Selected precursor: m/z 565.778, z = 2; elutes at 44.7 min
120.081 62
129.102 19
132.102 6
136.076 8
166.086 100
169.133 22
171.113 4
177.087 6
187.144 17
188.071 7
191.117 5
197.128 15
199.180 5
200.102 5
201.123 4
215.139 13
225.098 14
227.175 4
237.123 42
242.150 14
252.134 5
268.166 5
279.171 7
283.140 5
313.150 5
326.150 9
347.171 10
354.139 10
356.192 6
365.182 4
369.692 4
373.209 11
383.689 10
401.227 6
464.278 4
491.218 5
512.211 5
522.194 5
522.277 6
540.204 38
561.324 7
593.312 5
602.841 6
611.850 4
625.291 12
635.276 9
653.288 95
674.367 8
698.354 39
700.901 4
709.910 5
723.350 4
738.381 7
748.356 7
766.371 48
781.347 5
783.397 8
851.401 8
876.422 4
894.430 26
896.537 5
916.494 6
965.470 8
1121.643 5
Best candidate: SHEGEILQAF
Probability: 99%
PTMs: none | Chemical formula: C50H75N13O17 | Matched intensity: 63% | From protein: tRNA (34-2'-O)-methyltransferase regulator WDR6 (WDR6, Q9NNW5) | Taxon: Homo sapiens | Measured neutral mass: 1129.541 Da | Stretches of unproven order: S1-H2, G4-E5
Assignments: Imm-F = 120.081; y1 = 166.086; int(IL-CO) = 199.180; int(QA) = 200.102; b2 = 225.098; int(IL) = 227.175; y2 = 237.123; int(LQ) = 242.150; y3-H2O = 347.171; b3 = 354.139; y3 = 365.182; b7²⁺ = 383.689; a5 = 512.211; b5-H2O = 522.194; b5 = 540.204; a6 = 625.291; b6-H2O = 635.276; b6 = 653.288; a7 = 738.381; b7-H2O = 748.356; b7 = 766.371; b8-H2O = 876.422; b8 = 894.430; b9 = 965.470

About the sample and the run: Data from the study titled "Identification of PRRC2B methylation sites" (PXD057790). Species sampled: Homo sapiens. The sample: strain: HEK 293T; extract: chymotrypsin digest. Protease for the digest: chymotrypsin. Run on Q Exactive, fragmented with HCD.